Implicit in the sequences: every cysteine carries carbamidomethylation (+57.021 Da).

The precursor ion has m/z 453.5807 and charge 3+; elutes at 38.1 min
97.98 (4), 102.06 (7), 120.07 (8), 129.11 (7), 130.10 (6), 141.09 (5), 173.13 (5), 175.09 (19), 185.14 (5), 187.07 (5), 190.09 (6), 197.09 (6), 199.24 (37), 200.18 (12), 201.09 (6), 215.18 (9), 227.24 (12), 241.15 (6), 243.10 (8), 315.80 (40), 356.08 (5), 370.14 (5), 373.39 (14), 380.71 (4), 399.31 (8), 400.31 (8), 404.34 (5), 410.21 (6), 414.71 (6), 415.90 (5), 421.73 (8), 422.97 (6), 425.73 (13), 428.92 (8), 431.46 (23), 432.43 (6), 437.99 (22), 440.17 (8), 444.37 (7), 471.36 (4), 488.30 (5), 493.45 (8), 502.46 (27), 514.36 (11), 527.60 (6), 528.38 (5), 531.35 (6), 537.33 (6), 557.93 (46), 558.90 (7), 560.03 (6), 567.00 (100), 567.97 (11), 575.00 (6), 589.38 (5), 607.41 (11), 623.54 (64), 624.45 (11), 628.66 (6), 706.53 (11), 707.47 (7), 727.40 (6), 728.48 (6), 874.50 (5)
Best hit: LLEEEDVSLRR
Reliability: very strong
Molecular formula: C57H99N17O21
Explained intensity: 55%
Source protein: Adaptin n terminal region domain-containing protein (TGME49_221940, S8GJK1)
Position in protein: 493-503
Taxon: Toxoplasma gondii
Observed mass: 1357.720 Da
Stretches of unproven order: L9-R10
Peaks accounted for: [(175.09, "y1"), (444.37, "y3"), (531.35, "y4"), (315.80, "y5^2"), (373.39, "y6^2"), (874.50, "y7"), (437.99, "y7^2"), (502.46, "y8^2"), (567.00, "y9^2"), (623.54, "y10^2"), (227.24, "b2"), (414.71, "b7^2"), (514.36, "y4-NH3"), (493.45, "y8-H2O^2"), (557.93, "y9-H2O^2"), (199.24, "a2")]

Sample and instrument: The specimen is from Toxoplasma gondii. The proteins had been digested by trypsin. Instrument: Orbitrap Eclipse. Low-resolution MS/MS; allow 0.5 m/z on fragment masses.